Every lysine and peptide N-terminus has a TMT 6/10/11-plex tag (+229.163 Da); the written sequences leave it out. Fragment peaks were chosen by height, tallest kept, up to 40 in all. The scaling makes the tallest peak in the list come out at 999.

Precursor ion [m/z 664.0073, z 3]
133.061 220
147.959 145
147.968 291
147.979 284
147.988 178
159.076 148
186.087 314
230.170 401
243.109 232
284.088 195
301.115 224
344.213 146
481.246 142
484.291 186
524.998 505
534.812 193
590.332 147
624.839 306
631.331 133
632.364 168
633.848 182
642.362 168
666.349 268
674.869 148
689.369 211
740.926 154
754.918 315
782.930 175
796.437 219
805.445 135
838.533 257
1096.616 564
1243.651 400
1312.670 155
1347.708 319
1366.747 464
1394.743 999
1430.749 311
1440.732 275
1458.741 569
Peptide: NHKEEM(ox)SQLTGQN
Assignment confidence: 99%
Formula: C76[13C]8H138N22[15N]2O29S
Explained intensity: 46%
Ions assigned:
133.061 220 y1
147.959 145 unassigned
147.968 291 unassigned
147.979 284 unassigned
147.988 178 unassigned
159.076 148 unassigned
186.087 314 unassigned
230.170 401 whole tag
243.109 232 y2-H2O
284.088 195 unassigned
301.115 224 y3-NH3
344.213 146 b1
481.246 142 unassigned
484.291 186 b4^2
524.998 505 unassigned
534.812 193 unassigned
590.332 147 unassigned
624.839 306 unassigned
631.331 133 unassigned
632.364 168 unassigned
633.848 182 unassigned
642.362 168 unassigned
666.349 268 unassigned
674.869 148 unassigned
689.369 211 unassigned
740.926 154 unassigned
754.918 315 unassigned
782.930 175 unassigned
796.437 219 unassigned
805.445 135 unassigned
838.533 257 b3
1096.616 564 b5
1243.651 400 b6
1312.670 155 b7-H2O
1347.708 319 unassigned
1366.747 464 unassigned
1394.743 999 b8-CH4SO
1430.749 311 a8
1440.732 275 b8-H2O
1458.741 569 b8

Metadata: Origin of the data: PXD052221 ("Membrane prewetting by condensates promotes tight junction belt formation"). The sample material stems from Canis lupus familiaris. Digest: trypsin. The data come from Orbitrap Fusion Lumos.